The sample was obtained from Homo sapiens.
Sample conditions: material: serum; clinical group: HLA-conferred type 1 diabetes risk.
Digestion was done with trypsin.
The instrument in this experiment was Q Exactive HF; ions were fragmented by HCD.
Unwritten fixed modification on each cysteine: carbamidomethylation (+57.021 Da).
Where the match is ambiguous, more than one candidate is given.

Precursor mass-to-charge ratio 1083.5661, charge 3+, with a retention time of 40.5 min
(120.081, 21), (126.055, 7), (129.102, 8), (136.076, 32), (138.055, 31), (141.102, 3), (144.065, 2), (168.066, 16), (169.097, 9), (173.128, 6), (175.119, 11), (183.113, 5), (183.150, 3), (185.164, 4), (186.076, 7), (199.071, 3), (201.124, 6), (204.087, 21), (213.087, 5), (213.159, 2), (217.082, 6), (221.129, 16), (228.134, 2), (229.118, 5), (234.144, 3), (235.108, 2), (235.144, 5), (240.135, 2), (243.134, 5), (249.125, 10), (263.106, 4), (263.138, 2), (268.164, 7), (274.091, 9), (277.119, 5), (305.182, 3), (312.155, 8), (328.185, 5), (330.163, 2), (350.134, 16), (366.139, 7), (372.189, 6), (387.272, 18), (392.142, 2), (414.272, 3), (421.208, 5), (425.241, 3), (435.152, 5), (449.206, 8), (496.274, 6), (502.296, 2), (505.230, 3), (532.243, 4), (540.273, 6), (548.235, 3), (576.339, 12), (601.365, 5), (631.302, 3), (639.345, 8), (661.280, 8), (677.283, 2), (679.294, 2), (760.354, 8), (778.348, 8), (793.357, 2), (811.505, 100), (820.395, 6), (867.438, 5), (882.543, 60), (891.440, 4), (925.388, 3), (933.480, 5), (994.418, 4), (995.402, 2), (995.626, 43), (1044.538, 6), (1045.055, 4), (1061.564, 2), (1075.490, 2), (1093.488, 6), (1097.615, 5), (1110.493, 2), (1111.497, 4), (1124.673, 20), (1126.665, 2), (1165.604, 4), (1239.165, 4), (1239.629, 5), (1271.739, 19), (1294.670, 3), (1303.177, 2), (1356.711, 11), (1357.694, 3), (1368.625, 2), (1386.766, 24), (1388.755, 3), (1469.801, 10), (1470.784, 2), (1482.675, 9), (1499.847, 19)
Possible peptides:
1) TFSEW[Dioxidation]LESVKENPAVIDFELAPIVDLVR 0.55
Neutral mass: 3247.676 Da
Peak assignments: 120.081 (immonium F) | 141.102 (PA-CO internal) | 169.097 (PA internal) | 175.119 (y1) | 185.164 (VI-CO internal) | 199.071 (SE-H2O internal) | 201.124 (ID-CO internal) | 213.159 (VI internal) | 217.082 (SE internal) | 221.129 (a2) | 229.118 (ID internal) | 235.108 (FS internal) | 243.134 (LE internal) | 249.125 (b2) | 268.164 (PAV internal) | 277.119 (FE internal) | 328.185 (VID internal) | 372.189 (KEN internal) | 387.272 (y3) | 392.142 (DFE internal) | 425.241 (PIVD internal) | 435.152 (SEW[Dioxidation] internal) | 496.274 (PAVID internal) | 502.296 (y4) | 505.230 (IDFE internal) | 548.235 (SEW[Dioxidation]L internal) | 601.365 (y5) | 778.348 (b6-H2O) | 811.505 (y7) | 882.543 (y8) | 925.388 (b7) | 994.418 (b8-H2O) | 995.626 (y9) | 1093.488 (b9-H2O) | 1111.497 (b9) | 1124.673 (y10) | 1271.739 (y11) | 1368.625 (b11) | 1386.766 (y12) | 1482.675 (b12) | 1499.847 (y13)